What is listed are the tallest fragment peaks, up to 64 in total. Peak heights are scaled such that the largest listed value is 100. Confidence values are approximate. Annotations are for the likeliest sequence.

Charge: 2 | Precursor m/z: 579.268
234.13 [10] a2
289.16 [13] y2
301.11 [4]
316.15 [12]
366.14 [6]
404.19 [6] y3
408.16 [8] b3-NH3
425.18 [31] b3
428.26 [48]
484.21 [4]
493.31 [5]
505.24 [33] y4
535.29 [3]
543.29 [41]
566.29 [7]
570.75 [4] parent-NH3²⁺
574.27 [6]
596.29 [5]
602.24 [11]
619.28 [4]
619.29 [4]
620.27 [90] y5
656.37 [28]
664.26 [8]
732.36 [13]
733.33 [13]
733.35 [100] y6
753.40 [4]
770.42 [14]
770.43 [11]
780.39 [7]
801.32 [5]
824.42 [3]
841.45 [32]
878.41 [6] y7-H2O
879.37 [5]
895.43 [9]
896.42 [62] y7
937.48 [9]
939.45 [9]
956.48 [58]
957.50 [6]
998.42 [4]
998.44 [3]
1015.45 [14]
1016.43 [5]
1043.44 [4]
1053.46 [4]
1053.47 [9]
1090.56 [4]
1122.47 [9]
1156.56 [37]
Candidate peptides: {"NFYIN(+0.98)TDNR": 0.99}
Modified residues: deamidation on N5; Calculated mass: 1156.5149 Da; Cleavages seen: 6 of 8; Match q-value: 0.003; Neutral mass: 1156.521 Da; Residues the ladder does not order: N1-F2, N8-R9

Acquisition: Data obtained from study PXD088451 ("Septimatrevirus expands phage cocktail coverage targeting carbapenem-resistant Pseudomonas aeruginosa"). Proteolysis was carried out with trypsin. Instrument = timsTOF HT.